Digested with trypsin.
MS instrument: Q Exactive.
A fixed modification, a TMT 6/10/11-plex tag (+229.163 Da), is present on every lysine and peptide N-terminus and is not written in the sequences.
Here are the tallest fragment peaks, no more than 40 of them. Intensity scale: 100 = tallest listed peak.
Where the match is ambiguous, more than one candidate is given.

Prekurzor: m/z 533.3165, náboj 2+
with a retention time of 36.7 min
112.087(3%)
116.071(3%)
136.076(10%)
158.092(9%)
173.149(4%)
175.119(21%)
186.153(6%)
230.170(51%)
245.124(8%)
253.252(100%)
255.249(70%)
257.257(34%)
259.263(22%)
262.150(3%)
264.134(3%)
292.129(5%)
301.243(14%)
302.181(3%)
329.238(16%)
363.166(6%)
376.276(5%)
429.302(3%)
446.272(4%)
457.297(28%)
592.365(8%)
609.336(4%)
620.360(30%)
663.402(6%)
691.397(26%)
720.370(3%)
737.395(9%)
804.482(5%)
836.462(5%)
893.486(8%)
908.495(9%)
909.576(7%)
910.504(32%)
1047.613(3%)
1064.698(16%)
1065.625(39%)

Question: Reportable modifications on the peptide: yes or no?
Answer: No modification to report.

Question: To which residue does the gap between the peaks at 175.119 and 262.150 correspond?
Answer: They sit 87.031 apart, and that matches serine (S) (residue mass 87.032).

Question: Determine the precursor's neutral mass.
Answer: The m/z less the proton mass (1.00728), all multiplied by 2, is 1064.618 Da.

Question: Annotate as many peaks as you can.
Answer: 112.087: imm(R-NH3), 136.076: imm(Y), 158.092: y1-NH3, 175.119: y1, 230.170: tag ion, 245.124: y2-NH3, 262.150: y2, 301.243: a1, 329.238: b1, 363.166: internal QYA, 429.302: a2, 446.272: y4, 457.297: b2, 592.365: a3, 609.336: y5, 620.360: b3, 663.402: a4, 691.397: b4, 720.370: y6-NH3, 737.395: y6, 804.482: b5, 1065.625: prec

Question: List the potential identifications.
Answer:
#1 VQYALSR [99%]